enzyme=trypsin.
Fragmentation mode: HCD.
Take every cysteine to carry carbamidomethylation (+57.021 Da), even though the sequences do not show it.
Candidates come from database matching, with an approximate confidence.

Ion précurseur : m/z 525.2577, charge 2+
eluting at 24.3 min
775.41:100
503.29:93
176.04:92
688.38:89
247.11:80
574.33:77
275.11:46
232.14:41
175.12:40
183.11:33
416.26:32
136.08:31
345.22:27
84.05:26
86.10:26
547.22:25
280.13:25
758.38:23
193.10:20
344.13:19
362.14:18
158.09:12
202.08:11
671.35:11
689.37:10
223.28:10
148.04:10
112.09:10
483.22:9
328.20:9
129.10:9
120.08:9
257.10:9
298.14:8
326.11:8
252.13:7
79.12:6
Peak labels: y1 +R at 175.12; y2 +G at 232.14; y3 +L at 345.22; y4 +A at 416.26; y5 +S at 503.29; y6 +A at 574.33; y7 +N at 688.38; y8 +S at 775.41; b1 +[Formyl]-M[Oxidation] at 176.04; b2 +V at 275.11; b3 +S at 362.14; b5 +NA at 547.22; y1-NH3 at 158.09; y3-NH3 at 328.20; y7-NH3 at 671.35; y8-NH3 at 758.38; b2-H2O at 257.10; b3-CH4SO at 298.14; b3-H2O at 344.13; b5-CH4SO at 483.22; a1 at 148.04; a2 at 247.11; internal SN at 202.08; immonium L/I at 86.10; immonium R-NH3 at 112.09
Candidate: [Formyl]-M[Oxidation]VSNASALGR, strong, 90%
PTMs: formylation on the N-terminus and oxidation on M1
Chemical formula: C41H72N14O16S
Calculated mass: 1048.4971 Da
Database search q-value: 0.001
Neutral mass: 1048.501 Da